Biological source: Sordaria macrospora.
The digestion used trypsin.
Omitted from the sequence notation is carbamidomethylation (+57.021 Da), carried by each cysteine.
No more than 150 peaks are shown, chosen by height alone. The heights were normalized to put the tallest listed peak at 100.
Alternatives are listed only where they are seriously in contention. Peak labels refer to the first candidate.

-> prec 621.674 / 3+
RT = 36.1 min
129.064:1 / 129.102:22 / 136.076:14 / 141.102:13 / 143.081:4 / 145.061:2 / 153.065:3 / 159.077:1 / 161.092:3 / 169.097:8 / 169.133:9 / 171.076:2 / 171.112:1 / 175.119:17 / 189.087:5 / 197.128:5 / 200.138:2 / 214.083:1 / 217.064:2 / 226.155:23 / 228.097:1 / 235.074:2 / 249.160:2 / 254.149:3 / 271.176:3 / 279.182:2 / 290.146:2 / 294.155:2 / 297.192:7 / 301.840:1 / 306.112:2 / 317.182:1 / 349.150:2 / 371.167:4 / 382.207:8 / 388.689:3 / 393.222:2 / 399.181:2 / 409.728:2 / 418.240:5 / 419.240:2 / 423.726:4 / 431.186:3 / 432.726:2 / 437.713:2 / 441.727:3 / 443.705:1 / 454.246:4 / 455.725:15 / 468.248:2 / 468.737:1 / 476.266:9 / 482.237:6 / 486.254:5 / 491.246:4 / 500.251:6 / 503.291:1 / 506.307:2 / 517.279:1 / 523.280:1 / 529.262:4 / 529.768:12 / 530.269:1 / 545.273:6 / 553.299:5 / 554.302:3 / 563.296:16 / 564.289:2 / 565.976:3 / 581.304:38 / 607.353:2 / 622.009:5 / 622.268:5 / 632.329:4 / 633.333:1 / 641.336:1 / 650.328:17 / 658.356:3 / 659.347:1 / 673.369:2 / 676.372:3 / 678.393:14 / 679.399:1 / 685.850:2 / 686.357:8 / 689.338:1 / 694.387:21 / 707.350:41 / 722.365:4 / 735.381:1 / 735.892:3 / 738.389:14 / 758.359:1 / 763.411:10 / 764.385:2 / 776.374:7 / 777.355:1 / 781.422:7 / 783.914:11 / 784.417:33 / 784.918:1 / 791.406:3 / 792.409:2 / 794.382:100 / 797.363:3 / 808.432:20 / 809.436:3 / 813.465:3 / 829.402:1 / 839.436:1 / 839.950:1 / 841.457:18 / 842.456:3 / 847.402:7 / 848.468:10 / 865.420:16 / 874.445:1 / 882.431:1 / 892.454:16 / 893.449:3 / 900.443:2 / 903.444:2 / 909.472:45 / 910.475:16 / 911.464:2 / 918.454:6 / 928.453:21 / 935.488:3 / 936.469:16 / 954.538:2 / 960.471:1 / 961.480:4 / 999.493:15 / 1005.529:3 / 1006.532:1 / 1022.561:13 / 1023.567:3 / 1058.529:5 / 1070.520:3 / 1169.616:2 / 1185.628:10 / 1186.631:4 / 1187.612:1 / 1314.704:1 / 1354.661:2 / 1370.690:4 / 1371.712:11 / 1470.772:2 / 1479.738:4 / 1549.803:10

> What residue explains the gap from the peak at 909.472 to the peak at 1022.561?
The step is 113.089; leucine or isoleucine (L/I) has residue mass 113.084 and matches it.

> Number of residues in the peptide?
Peptide length = 16 residues.

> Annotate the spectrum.
136.076 = immonium Y; 141.102 = a2; 169.097 = b2; 175.119 = y1; 254.149 = PVG internal; 279.182 = b3-H2O; 290.146 = y2; 297.192 = b3; 349.150 = GQY internal; 382.207 = PVGQ internal; 418.240 = y3; 545.273 = PVGQY internal; 563.296 = y4-H2O; 581.304 = y4; 607.353 = PKPVGQ internal; 658.356 = PVGQYI internal; 676.372 = y5-H2O; 678.393 = b7; 679.399 = b7 13C; 685.850 = y11²⁺; 694.387 = y5; 783.914 = y13²⁺; 791.406 = y6-NH3; 792.409 = y6-NH3 13C; 808.432 = y6; 809.436 = y6 13C; 813.465 = a8; 841.457 = b8; 842.456 = b8 13C; 892.454 = y7-NH3; 909.472 = y7; 910.475 = y7 13C; 954.538 = b9; 1005.529 = y8-NH3; 1006.532 = y8-NH3 13C; 1022.561 = y8; 1023.567 = y8 13C; 1185.628 = y9; 1186.631 = y9 13C; 1549.803 = y13-NH3

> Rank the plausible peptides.
APKPVGQYITNIYKDR
Confidence in the match: confident
Probable co-eluting peptide: STGVHVLSM(+15.99)AASGSSGMLR (3+), giving 189.087 = b2; 419.240 = y3; 476.266 = y4; 482.237 = b5; 650.328 = y6; 707.350 = y7; 781.422 = b8; 794.382 = y8; 865.420 = y9; 928.453 = b9; 999.493 = b10